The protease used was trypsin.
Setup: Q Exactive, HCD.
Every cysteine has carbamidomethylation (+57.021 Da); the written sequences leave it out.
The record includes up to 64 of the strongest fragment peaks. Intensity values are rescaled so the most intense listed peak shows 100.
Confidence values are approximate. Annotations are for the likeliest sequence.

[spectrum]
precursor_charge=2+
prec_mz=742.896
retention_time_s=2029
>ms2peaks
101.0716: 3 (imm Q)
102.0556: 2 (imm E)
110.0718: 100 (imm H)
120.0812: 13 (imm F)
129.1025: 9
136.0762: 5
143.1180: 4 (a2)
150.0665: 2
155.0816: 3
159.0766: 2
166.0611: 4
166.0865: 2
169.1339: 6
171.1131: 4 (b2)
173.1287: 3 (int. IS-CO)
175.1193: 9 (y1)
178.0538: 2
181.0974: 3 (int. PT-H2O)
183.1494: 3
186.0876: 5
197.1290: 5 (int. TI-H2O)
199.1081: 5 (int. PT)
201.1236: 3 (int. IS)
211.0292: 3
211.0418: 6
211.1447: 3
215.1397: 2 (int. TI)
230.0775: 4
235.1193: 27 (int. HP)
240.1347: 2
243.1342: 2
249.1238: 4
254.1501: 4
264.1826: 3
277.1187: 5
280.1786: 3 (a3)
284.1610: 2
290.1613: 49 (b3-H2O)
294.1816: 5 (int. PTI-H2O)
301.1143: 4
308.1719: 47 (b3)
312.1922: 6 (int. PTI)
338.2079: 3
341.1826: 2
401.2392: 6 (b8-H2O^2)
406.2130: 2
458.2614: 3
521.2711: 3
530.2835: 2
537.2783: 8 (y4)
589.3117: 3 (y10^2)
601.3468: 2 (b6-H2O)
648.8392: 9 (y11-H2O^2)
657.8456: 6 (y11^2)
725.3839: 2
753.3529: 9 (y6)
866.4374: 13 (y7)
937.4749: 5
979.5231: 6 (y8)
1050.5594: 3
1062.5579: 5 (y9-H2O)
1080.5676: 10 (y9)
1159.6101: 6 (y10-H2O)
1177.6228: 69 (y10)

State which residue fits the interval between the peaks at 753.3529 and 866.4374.
They sit 113.0845 apart, and that matches leucine or isoleucine (L/I) (residue mass 113.0841).

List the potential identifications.
GIHPTIISESFQR
Match probability: 99%

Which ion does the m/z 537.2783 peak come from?
m/z: 537.2783 | Ion: y4 | Description: the last 4 residues (SFQR), charge 1+

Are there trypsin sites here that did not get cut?
None present.

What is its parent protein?
T-complex protein 1 subunit delta (A0A1I8G011), residues 122 to 134; number of other genes with the same peptide: 5.

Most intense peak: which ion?
What appears at m/z 110.0718 is imm H, namely the immonium ion of histidine.